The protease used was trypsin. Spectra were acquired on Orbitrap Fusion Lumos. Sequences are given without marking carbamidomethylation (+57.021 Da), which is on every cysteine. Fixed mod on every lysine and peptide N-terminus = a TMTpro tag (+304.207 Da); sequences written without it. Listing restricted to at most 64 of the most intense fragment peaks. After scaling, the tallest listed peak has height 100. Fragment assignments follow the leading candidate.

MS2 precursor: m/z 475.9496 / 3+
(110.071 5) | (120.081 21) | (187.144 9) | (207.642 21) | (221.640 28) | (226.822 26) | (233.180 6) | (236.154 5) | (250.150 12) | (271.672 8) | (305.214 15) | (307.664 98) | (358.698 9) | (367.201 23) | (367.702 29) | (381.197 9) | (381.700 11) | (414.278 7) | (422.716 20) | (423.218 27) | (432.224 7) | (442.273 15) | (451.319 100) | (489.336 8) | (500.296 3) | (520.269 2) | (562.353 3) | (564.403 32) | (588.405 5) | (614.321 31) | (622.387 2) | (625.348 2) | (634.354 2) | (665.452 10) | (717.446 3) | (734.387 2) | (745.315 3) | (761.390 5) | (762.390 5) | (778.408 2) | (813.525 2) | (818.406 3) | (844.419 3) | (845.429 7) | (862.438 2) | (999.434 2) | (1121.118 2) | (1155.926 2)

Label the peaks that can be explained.
110.07 → Imm-H
120.08 → Imm-F
221.64 → b1 2+
250.15 → b2 2+
305.21 → cleaved tag
307.66 → b3 2+
381.20 → b4 2+
414.28 → a1
422.72 → b5-H2O 2+
442.27 → b1
451.32 → y1
564.40 → y2
614.32 → b3
665.45 → y3
761.39 → b4
844.42 → b5-H2O
862.44 → b5

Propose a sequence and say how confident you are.
1) HGDFTIK	0.99

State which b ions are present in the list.
b1, b2, b3, b4 and b5.

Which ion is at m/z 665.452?
m/z 665.452: y3, the last 3 residues (TIK), charge 1+.